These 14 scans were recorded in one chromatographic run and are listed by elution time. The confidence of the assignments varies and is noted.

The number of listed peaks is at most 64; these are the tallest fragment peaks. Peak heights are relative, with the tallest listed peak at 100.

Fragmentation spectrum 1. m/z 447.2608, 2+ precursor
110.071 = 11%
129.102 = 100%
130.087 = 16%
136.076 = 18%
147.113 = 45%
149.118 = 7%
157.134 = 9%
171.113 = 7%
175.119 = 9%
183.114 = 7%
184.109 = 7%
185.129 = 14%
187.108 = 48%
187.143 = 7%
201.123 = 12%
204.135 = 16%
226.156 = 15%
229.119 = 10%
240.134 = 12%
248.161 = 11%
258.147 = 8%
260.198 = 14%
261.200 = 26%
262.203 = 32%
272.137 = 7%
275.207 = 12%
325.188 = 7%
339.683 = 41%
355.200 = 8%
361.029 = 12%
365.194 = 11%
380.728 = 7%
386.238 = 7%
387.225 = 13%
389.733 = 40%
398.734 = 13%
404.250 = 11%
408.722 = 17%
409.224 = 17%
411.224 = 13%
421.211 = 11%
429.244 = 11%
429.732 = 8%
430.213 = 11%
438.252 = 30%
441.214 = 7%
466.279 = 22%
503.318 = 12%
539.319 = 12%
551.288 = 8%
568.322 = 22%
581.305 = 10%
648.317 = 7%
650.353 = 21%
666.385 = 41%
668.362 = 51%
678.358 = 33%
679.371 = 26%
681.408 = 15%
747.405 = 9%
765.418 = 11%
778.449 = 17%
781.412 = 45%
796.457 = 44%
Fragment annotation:
- y1-H2O, 129.102
- y2-NH3, 187.108
- y1, 147.113
- y7(2+), 389.733
- y5, 568.322
- y7, 778.449
- y1-NH3, 130.087
- y2, 204.135
- y6, 681.408
- int(INH), 365.194
- imm. H, 110.071
- y5-NH3, 551.288
- b3, 325.188
- a2, 184.109
Peptide call: NPINHIGK at M+1
Confidence: high, 85%
Runners-up: NIYVKEK (very low, 5%)
More than one peptide fits the precursor and some of the fragments.

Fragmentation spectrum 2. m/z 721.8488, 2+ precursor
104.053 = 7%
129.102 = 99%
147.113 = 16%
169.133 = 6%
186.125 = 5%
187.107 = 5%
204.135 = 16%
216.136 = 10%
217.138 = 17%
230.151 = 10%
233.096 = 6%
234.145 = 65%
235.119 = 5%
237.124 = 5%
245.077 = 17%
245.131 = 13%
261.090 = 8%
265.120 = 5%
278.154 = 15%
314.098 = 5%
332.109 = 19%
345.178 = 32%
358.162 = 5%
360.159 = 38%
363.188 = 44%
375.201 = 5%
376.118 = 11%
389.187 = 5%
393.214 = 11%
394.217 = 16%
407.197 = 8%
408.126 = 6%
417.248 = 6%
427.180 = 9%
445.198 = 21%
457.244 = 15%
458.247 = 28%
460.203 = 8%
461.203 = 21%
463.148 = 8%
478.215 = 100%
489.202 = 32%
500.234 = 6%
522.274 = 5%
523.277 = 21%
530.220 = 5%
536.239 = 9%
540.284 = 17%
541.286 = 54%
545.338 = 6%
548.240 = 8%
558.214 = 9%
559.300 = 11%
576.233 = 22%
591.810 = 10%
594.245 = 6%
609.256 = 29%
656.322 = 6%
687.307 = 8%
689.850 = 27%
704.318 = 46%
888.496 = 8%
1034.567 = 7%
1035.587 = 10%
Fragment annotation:
- y1-H2O, 129.102
- y2, 204.135
- y1, 147.113
- b2, 261.090
- y9, 1034.567
- imm. M, 104.053
- b3, 408.126
- y5, 545.338
- a2, 233.096
- y4, 417.248
- y2-NH3, 187.107
- y2-H2O, 186.125
Peptide call: MEM(ox)FDNIKNVGK at M+1
Confidence: moderate, 80%

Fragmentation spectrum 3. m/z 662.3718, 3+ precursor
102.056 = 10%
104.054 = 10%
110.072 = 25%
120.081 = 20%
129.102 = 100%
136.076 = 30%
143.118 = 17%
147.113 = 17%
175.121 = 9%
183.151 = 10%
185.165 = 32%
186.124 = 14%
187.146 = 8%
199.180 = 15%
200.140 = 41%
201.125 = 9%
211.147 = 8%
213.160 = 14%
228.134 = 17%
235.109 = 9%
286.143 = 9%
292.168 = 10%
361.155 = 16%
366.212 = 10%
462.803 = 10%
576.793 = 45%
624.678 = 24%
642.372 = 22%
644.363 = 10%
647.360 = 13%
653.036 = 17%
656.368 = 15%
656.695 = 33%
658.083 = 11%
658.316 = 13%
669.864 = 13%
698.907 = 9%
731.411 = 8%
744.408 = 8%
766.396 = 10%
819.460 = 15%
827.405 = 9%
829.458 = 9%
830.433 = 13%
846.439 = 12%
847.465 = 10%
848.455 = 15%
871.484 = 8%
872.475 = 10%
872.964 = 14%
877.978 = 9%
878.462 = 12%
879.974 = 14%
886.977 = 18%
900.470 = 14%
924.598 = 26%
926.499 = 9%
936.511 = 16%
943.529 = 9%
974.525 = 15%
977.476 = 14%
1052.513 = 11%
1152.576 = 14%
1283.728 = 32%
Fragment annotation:
- y1-H2O, 129.102
- a2, 200.140
- y11, 1283.728
- y11(2+), 642.372
- y1, 147.113
- b2, 228.134
- parent-NH3(3+), 656.368
- y8, 974.525
- imm. E, 102.056
- imm. M, 104.054
- y12(2+), 698.907
Peptide call: NINVM(ox)IPLVTNVDEIRK at M+1
Confidence: moderate, 70%
Runners-up: LISPSIEREIRNSLTEK (very low, 5%)
More than one peptide fits the precursor and some of the fragments.

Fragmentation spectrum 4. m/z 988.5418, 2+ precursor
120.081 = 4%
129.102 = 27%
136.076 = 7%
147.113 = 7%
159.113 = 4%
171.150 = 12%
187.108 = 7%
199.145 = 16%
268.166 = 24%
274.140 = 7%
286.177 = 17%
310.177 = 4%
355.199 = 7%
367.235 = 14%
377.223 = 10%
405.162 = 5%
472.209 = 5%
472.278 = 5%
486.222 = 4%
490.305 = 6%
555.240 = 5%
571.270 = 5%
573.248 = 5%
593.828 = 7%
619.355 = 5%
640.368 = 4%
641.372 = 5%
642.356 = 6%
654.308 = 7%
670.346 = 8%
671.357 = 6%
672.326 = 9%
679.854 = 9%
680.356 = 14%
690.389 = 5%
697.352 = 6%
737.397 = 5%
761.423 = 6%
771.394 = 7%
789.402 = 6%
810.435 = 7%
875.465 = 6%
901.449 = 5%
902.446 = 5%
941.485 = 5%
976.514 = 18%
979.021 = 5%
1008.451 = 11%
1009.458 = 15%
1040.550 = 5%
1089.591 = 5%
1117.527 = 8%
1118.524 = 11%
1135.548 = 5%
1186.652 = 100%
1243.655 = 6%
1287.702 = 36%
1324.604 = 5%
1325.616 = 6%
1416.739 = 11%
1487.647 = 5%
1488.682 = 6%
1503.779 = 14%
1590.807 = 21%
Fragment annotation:
- y11, 1186.652
- y12, 1287.702
- y1-H2O, 129.102
- b3-H2O, 268.166
- y15, 1590.807
- y9, 976.514
- b3, 286.177
- b2, 199.145
- y14, 1503.779
- b4-H2O, 367.235
- a2, 171.150
- y13, 1416.739
- y3, 377.223
- b7-H2O, 670.346
- y1, 147.113
- int(VS), 187.108
- b8-H2O, 771.394
- y11(2+), 593.828
- int(SVS), 274.140
- y7, 761.423
- y8, 875.465
- y4, 490.305
- b8, 789.402
- y6, 690.389
- y5, 619.355
- parent-H2O(2+), 979.021
- y10, 1089.591
- b5, 472.278
- int(SSET), 405.162
- int(VS-CO), 159.113
Peptide call: VVSVSSETPITNAAEIMVK at M+1
Confidence: high, 90%

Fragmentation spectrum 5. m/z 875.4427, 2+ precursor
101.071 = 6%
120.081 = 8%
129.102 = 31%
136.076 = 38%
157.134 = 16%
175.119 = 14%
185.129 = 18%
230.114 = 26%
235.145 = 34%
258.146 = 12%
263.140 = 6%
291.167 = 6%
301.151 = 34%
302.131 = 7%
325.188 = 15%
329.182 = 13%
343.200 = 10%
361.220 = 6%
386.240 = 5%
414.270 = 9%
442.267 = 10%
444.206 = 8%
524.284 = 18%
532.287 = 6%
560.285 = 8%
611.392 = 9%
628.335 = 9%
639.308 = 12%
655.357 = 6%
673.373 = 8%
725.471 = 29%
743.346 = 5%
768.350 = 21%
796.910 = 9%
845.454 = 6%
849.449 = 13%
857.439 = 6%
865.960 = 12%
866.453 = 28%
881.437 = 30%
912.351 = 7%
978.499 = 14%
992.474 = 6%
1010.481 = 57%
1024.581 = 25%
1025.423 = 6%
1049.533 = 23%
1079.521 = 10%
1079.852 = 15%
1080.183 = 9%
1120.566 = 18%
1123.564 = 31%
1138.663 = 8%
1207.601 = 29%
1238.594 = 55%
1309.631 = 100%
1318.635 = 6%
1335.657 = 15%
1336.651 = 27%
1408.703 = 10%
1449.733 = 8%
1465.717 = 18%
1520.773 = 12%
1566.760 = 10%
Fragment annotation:
- b3, 301.151
- y11, 1207.601
- y12, 1336.651
- b2, 230.114
- y9, 1049.533
- y10, 1120.566
- y1, 175.119
- y8, 978.499
- y7, 849.449
- y14, 1520.773
- y13, 1449.733
- y12-H2O, 1318.635
- imm. Q, 101.071
Peptide call: TQAIQ(deam)SAAESTEMLLR
Confidence: high, 95%

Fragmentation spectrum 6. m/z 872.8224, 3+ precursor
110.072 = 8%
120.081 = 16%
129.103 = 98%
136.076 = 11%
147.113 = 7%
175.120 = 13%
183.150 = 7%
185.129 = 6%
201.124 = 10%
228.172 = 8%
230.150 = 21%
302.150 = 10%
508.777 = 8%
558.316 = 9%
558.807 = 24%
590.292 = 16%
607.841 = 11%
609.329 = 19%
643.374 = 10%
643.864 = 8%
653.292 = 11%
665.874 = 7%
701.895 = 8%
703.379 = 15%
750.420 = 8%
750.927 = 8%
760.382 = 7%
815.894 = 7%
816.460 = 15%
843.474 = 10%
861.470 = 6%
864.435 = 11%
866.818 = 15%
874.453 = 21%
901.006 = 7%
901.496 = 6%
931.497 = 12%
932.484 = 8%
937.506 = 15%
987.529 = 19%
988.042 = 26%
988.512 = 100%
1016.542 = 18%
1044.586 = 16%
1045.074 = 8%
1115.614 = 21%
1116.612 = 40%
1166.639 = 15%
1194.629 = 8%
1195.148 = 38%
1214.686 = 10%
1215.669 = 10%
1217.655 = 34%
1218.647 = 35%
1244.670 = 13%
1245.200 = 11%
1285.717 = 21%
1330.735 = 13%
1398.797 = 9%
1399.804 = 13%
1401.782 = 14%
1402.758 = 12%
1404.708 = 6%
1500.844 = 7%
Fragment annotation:
- y9, 988.512
- y10, 1116.612
- y11, 1217.655
- y10(2+), 558.807
- b11, 1115.614
- b13, 1285.717
- int(TK), 230.150
- y19(2+), 987.529
- y11(2+), 609.329
- b10, 1016.542
- imm. F, 120.081
- y5, 590.292
- parent-NH3(3+), 866.818
- y6, 703.379
- y7, 816.460
- y13, 1401.782
- b14 isotope, 1399.804
- y12, 1330.735
- y1, 175.120
- y8, 931.497
- b12(2+), 607.841
- int(IS), 201.124
- b12, 1214.686
- b13(2+), 643.374
- int(GPF), 302.150
- b11(2+), 558.316
- b14, 1398.797
- y14(2+), 750.927
- b2, 228.172
- y23(2+), 1194.629
- b10(2+), 508.777
- b15(2+), 750.420
- y14, 1500.844
- y12(2+), 665.874
- int(AI), 185.129
Peptide call: KVGPFLTSADVVAITKGDIISQAER at M+1
Confidence: very high, 99%

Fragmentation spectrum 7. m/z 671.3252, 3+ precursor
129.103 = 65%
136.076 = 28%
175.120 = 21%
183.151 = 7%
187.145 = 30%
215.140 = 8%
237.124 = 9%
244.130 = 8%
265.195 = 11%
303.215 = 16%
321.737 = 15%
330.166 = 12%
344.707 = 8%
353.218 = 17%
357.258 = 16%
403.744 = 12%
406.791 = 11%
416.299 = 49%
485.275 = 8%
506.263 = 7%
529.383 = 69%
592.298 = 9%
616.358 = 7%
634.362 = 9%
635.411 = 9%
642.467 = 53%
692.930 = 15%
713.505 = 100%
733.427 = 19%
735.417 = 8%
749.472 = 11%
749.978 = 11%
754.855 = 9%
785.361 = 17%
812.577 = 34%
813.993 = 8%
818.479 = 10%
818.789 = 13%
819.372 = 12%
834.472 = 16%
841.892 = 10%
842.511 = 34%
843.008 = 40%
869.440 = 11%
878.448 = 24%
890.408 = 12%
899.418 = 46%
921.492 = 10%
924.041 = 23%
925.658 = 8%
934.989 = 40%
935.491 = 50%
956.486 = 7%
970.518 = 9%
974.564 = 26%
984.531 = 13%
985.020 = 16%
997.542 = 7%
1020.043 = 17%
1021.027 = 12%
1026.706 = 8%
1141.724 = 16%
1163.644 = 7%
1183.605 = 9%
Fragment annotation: -
Peptide call: no confident match

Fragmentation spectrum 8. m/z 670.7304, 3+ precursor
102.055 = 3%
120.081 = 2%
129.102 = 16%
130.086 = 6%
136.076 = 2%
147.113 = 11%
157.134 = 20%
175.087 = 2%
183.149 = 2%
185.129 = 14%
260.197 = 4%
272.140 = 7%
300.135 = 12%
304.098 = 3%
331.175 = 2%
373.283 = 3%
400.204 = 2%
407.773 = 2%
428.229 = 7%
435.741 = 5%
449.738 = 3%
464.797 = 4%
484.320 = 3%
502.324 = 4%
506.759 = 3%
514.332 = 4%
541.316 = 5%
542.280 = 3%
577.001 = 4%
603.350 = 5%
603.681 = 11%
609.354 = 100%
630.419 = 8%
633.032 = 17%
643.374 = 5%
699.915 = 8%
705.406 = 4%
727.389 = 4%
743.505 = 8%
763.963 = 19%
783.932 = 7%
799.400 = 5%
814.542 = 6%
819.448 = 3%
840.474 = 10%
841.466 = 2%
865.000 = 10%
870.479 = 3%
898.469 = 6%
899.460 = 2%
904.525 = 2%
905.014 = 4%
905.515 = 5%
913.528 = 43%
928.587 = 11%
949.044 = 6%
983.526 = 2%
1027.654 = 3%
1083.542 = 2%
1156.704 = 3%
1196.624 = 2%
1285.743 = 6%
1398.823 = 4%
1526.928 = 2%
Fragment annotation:
- y15(3+), 609.354
- y15(2+), 913.528
- a2, 157.134
- y13(2+), 763.963
- y16(3+), 633.032
- y1-H2O, 129.102
- b2, 185.129
- int(PW(ox)), 300.135
- y8, 928.587
- y1, 147.113
- y14(2+), 865.000
- y6, 743.505
- y12(2+), 699.915
- y5, 630.419
- int(PW(ox)K), 428.229
- int(PW(ox)-CO), 272.140
- y16(2+), 949.044
- y7, 814.542
- y11, 1285.743
- y1-NH3, 130.086
- int(PW(ox)KI), 541.316
- int(PW(ox)KIEE), 799.400
- y15-NH3(2+) isotope, 905.515
- y11(2+), 643.374
- y14(3+), 577.001
- y8(2+), 464.797
- y12, 1398.823
- y15-NH3(2+), 905.014
- y4, 502.324
- y9(2+), 514.332
- y2, 260.197
- y9, 1027.654
- y4-H2O, 484.320
- y3, 373.283
- y10, 1156.704
- b14(2+), 819.448
- imm. E, 102.055
- int(W(ox)K), 331.175
- b8, 983.526
- y15-H2O(2+), 904.525
- b10, 1196.624
- y7(2+), 407.773
- y13, 1526.928
Peptide call: IAPW(ox)KIEEVNALKELLK
Confidence: high, 90%

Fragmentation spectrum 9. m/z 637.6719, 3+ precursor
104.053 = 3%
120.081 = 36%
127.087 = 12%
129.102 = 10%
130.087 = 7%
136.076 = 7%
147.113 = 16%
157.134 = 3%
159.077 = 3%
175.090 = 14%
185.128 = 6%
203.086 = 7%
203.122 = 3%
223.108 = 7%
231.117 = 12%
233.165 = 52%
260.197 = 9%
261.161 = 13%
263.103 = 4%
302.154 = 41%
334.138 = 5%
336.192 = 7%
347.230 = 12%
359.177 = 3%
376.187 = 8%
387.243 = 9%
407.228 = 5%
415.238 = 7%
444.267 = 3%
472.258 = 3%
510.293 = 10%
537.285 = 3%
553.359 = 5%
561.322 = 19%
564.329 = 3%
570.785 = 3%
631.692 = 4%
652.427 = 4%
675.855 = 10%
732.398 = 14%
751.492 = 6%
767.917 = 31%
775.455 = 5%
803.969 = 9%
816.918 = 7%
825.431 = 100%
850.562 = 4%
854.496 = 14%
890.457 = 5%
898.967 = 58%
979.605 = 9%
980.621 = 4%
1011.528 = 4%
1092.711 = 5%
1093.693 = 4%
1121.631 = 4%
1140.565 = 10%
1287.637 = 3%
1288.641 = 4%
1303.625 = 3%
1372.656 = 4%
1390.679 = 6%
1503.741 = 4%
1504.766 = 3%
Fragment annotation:
- y14(2+), 825.431
- y15(2+), 898.967
- a2, 233.165
- imm. F, 120.081
- y13(2+), 767.917
- y9(2+), 561.322
- y1, 147.113
- y12(2+), 732.398
- b2, 261.161
- y3, 347.230
- y1-H2O, 129.102
- y4, 510.293
- y11(2+), 675.855
- y2, 260.197
- b3, 376.187
- y1-NH3, 130.087
- imm. Y, 136.076
- int(AL), 185.128
- y15-NH3(2+), 890.457
- int(FDA), 334.138
- y9, 1121.631
- int(FD), 263.103
- int(AL-CO), 157.134
Peptide call: IFDALNDIRNVEYSIK at M+1
Confidence: very high, 99%

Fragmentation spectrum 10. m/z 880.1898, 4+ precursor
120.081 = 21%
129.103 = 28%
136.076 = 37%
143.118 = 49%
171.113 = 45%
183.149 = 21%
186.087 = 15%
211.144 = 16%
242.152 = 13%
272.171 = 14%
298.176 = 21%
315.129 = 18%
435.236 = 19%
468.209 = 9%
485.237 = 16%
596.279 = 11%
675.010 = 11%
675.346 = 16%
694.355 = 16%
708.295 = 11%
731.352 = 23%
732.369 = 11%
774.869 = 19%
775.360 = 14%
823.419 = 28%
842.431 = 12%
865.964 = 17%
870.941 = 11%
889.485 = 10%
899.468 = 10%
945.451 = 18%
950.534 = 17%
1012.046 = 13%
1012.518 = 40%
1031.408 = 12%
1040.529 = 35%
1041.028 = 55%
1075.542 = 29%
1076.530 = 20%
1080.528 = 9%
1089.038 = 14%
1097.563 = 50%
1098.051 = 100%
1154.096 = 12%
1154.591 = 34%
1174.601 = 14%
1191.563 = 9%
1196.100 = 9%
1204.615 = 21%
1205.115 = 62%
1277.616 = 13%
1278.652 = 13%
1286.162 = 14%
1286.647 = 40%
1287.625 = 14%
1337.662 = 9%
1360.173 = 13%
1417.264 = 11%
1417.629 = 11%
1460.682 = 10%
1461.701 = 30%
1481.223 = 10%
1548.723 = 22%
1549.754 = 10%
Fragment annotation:
- y19(2+), 1098.051
- y21(2+), 1205.115
- y18(2+) isotope, 1041.028
- a2, 143.118
- b2, 171.113
- y22(2+), 1286.647
- imm. Y, 136.076
- y18(2+), 1040.529
- y20(2+), 1154.591
- y9, 1075.542
- y1-H2O, 129.103
- imm. F, 120.081
- int(ANE), 315.129
- b10, 945.451
- b5, 485.237
- y17(3+) isotope, 675.346
- int(AN), 186.087
- y19-H2O(2+), 1089.038
- y10, 1174.601
- b3, 242.152
- y22-H2O(2+), 1277.616
- y23(2+), 1360.173
- y14(2+), 842.431
- b7-NH3, 596.279
- y17(3+), 675.010
- y19(3+), 732.369
- y7, 889.485
- y26(2+), 1481.223
- b12-H2O, 1191.563
- y11, 1337.662
- y21-H2O(2+), 1196.100
- b5-NH3, 468.209
Peptide call: AVANEAGANFYTIN(deam)GPEIMSKYVGETEENLRK at M+1
Confidence: moderate, 75%
Runners-up: AVANEAGANFYTINGPEIMSKYVGETEENLRK at M+2 (very low, 5%); AVANEAGANFYTINGPELMSKYVGETEENLRK at M+2 (very low, 5%)

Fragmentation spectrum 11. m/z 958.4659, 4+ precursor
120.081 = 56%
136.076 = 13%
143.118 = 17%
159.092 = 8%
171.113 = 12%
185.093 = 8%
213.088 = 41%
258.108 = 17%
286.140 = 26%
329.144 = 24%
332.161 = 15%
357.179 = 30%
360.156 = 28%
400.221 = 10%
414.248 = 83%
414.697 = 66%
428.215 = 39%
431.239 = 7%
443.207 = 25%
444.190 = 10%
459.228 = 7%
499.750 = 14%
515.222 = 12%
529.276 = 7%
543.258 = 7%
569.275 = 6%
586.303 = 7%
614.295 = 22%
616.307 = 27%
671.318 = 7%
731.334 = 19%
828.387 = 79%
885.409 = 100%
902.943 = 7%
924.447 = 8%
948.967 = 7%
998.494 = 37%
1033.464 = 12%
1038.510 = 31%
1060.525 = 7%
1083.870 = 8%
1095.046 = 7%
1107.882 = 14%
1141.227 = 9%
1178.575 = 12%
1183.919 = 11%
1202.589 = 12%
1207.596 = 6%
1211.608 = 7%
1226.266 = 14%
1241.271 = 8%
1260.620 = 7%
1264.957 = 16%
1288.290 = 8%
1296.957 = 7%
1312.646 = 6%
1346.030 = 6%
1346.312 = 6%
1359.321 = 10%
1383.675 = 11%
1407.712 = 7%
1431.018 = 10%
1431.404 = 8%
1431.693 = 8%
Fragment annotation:
- b18(2+), 1038.510
- y13-NH3(2+), 731.334
- imm. Y, 136.076
- y9, 1033.464
- b16(2+), 924.447
- b19(2+), 1095.046
- y11, 1260.620
Peptide call: SLLENPDKPVHEIMDELDIYSMNLDDEDLDLAK at M+1
Confidence: low, 40%

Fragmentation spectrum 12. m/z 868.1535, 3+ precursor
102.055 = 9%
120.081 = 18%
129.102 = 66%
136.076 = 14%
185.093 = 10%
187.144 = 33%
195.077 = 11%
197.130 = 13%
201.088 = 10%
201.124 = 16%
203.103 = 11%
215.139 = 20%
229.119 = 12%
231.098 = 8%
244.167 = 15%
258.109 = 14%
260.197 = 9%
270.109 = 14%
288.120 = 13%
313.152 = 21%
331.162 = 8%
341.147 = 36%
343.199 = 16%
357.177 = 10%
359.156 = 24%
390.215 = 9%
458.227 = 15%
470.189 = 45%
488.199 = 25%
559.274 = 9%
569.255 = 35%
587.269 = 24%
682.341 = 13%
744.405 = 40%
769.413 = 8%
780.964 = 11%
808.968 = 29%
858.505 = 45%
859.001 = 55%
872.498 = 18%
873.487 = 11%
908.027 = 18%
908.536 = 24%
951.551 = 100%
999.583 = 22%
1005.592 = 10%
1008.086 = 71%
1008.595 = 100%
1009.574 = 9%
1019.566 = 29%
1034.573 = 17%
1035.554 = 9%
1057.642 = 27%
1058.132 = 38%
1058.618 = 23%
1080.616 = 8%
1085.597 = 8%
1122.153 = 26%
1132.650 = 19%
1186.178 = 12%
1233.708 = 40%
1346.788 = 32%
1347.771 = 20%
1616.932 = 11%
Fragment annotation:
- y18(2+) isotope, 1008.595
- y17(2+), 951.551
- y18(2+), 1008.086
- y1-H2O, 129.102
- y15(2+) isotope, 859.001
- b5-H2O, 470.189
- y15(2+), 858.505
- y6, 744.405
- y10, 1233.708
- b4-H2O, 341.147
- b6-H2O, 569.255
- int(IT-CO), 187.144
- y11, 1346.788
- y14(2+), 808.968
- y8, 1019.566
- y19(2+), 1057.642
- y20(2+), 1122.153
- b5, 488.199
- b6, 587.269
- b4, 359.156
- y16(2+) isotope, 908.536
- y18-NH3(2+), 999.583
- int(IT), 215.139
- y9, 1132.650
- imm. F, 120.081
- y16(2+), 908.027
- y7, 872.498
- int(IS), 201.124
- int(SVVG), 343.199
- int(GAE), 258.109
- b3-H2O, 270.109
- int(IT-H2O), 197.130
- b3, 288.120
- b7-H2O, 682.341
- y22(2+), 1186.178
- int(EV), 229.119
- y14, 1616.932
- a2, 203.103
- int(AE), 201.088
- int(GAEV), 357.177
- a1, 102.055
- a6, 559.274
- y3, 390.215
- b2, 231.098
- a4, 331.162
Peptide call: ETGAEVISVVGNVITIFKPKEGWK at M+1
Confidence: very high, 99%

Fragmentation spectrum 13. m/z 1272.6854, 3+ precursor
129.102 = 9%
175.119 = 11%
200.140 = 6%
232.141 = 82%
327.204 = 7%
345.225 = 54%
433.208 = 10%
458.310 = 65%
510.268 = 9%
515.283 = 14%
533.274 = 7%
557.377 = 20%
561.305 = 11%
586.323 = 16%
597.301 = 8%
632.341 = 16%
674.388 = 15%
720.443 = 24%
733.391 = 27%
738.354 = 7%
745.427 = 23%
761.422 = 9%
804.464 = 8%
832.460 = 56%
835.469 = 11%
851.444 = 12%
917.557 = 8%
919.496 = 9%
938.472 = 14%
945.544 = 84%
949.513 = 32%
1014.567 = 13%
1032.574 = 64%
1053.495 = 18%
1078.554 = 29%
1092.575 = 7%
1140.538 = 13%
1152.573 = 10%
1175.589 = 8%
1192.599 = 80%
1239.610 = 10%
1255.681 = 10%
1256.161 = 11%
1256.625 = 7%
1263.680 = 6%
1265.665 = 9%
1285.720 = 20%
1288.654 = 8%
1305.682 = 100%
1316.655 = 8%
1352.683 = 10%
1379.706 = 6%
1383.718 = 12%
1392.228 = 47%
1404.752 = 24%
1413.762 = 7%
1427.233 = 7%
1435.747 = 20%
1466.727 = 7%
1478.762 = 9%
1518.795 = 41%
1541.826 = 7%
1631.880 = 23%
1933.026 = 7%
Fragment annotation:
- y11, 1305.682
- b9, 945.544
- y2, 232.141
- y10, 1192.599
- y4, 458.310
- b10, 1032.574
- b8, 832.460
- y3, 345.225
- y27(2+), 1392.228
- y13, 1518.795
- y8, 949.513
- y9, 1078.554
- b7, 733.391
- y6, 720.443
- y12, 1404.752
- y14, 1631.880
- y28(2+), 1435.747
- b13, 1285.720
- y5, 557.377
- b6, 586.323
- b5, 515.283
- b10-H2O, 1014.567
- y27-NH3(2+), 1383.718
- y7, 835.469
- y1, 175.119
- int(DAFV), 433.208
- b26(2+), 1255.681
- int(PGVGAQ), 510.268
- y11-NH3, 1288.654
- a8, 804.464
- y28-NH3(2+), 1427.233
- b23(2+), 1092.575
- b16, 1541.826
- int(VLN), 327.204
- int(AK), 200.140
Peptide call: SIAKDAFVISPGVGAQGGNLSDVLNVLNENDYVIIGR at M+1
Confidence: very high, 99%

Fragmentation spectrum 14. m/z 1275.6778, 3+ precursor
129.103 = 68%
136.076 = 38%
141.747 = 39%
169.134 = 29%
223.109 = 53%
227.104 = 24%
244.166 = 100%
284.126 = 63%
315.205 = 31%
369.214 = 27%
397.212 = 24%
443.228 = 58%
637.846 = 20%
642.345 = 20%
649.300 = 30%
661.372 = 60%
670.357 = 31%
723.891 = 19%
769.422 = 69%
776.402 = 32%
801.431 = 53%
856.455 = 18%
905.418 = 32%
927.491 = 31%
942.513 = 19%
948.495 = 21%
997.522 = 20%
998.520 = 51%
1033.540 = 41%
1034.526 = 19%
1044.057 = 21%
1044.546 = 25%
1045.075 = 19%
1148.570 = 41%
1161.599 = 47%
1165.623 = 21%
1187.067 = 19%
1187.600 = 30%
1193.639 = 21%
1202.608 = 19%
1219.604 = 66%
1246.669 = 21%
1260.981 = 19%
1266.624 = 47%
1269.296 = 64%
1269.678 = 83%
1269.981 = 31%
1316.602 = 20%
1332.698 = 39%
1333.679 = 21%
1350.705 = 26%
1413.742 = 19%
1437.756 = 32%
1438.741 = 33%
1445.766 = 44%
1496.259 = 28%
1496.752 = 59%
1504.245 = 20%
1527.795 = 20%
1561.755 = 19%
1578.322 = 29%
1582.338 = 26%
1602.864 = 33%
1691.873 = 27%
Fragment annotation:
- y2, 244.166
- b8, 769.422
- y1-H2O, 129.103
- y12, 1219.604
- y7, 661.372
- b4, 443.228
- y16(2+), 801.431
- b11, 998.520
- b12, 1161.599
- y14, 1445.766
- y11, 1148.570
- y10, 1033.540
- y13, 1332.698
- imm. Y, 136.076
- b14, 1437.756
- y8, 776.402
- b7, 670.357
- b10, 927.491
- y3, 315.205
- y4-NH3, 369.214
- y24(2+), 1193.639
- y21(2+), 1044.057
- b20(2+), 997.522
- b13(2+), 637.846
- y30(2+), 1527.795
- b21-H2O(2+), 1045.075
- b9, 856.455
Peptide call: KAQDGGIVSAAYIYGLESGLLDGVIIADKEDGFAAAPK at M+2
Confidence: very high, 99%

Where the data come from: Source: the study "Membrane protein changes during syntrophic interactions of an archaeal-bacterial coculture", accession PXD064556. The study's record names Nitratidesulfovibrio vulgaris str. Hildenborough and Methanococcus maripaludis S2. Stationary-phase cells pelleted, washed, sonicated in Tris; 100 µg protein reduced, alkylated and trypsin-digested by protein aggregation capture; peptides analysed by EASY nanoLC1000 with Orbitrap Exploris 480 MS/MS, label-free. Sample details: treatment: monoculture; material: whole cells; medium: CCMA medium, anaerobic, 37 °C; time: stationary phase. Protease for the digest: trypsin. The peptide ions were fragmented by HCD; the mass spectrometer was Orbitrap Exploris 480.